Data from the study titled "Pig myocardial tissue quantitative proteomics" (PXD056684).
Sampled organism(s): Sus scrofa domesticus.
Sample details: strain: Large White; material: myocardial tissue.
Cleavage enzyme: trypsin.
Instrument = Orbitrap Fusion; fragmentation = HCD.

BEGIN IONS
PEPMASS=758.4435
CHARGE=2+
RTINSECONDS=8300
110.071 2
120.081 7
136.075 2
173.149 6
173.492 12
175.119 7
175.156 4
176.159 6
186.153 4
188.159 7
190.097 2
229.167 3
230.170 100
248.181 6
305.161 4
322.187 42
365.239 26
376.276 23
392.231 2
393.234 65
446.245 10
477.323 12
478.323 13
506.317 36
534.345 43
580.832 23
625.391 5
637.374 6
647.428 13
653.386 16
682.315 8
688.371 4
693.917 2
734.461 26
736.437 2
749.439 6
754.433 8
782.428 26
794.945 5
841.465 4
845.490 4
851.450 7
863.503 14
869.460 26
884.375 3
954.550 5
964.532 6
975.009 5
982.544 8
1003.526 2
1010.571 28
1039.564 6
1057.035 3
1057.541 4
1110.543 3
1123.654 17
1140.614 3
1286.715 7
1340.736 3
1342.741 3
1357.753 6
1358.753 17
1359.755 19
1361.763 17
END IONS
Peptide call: (tmt)-YIFESIGTK(tmt)
Conf.: 0.99
Mods: a TMT 6/10/11-plex tag on the N-terminus and a TMT 6/10/11-plex tag on K9 | Theoretical neutral mass: 1514.8750 Da | Explained intensity: 68% | Bonds covered: 8 of 8 | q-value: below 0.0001 | Measured neutral mass: 1514.872 Da
What each peak is: [(120.081, "immonium F"), (136.075, "immonium Y"), (230.170, "intact tag"), (365.239, "a1"), (376.276, "y1"), (393.234, "b1"), (477.323, "y2"), (478.323, "a2"), (506.317, "b2"), (534.345, "y3"), (625.391, "a3"), (647.428, "y4"), (653.386, "b3"), (734.461, "y5"), (749.439, "prec-H2O^2"), (754.433, "a4"), (782.428, "b4"), (841.465, "a5"), (845.490, "y6-H2O"), (851.450, "b5-H2O"), (863.503, "y6"), (869.460, "b5"), (954.550, "a6"), (964.532, "b6-H2O"), (982.544, "b6"), (1010.571, "y7"), (1039.564, "b7"), (1123.654, "y8"), (1140.614, "b8")]
Apparently also in the isolation window: (tmt)-TDLEK(tmt)DIISDTSGDFR [z=3] - y1 175.119, y2 322.187, b2 446.245, y6 682.315, b4 688.371, y8 884.375, y10 1110.543